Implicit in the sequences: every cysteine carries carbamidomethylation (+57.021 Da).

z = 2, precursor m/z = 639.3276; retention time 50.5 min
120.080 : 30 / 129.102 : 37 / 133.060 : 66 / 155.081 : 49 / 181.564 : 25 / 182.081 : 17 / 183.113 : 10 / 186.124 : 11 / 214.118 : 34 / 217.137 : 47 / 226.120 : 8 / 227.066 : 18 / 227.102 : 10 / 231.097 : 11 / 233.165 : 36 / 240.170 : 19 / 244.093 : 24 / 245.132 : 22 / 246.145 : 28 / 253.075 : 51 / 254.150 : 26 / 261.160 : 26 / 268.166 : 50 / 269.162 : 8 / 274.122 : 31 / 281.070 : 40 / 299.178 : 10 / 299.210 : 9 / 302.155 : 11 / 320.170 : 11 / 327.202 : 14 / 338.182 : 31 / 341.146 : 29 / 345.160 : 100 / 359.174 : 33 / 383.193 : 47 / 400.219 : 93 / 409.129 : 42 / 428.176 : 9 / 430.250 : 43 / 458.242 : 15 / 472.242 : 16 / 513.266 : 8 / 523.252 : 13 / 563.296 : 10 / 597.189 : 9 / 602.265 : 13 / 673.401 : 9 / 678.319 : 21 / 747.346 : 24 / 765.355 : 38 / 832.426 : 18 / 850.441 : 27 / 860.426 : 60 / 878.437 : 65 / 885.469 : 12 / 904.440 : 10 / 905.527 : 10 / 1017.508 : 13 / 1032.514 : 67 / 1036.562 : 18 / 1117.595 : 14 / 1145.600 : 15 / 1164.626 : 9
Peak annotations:
ion	m/z
y1 +N	133.06
y2 +L	246.15
y4 +PG	400.22
b3 +VTH	338.18
b6 +PGA	563.30
b7 +D	678.32
b8 +S	765.36
b9 +L	878.44
b11 +PG	1032.51
b12 +L	1145.60
y4-NH3	383.19
b2-H2O	183.11
b3-H2O	320.17
b8-H2O	747.35
b9-H2O	860.43
a9	850.44
a12	1117.60
internal PGA	226.12
internal GAD	244.09
internal LPG	268.17
internal PGAD	341.15
internal PGADS	428.18
ID: VTHPGADSLPGLN (0.99)
Chemical formula: C55H88N16O19
Theoretical neutral mass: 1276.6412 Da
Backbone bonds with an ion: 7 of 12
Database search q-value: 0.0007
From protein: Microtubule-associated protein 1S (MAP1S, Q66K74)
Observed mass: 1276.641 Da

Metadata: The sample analysed here came from Homo sapiens. Proteolysis: chymotrypsin. Setup: Orbitrap Eclipse, HCD.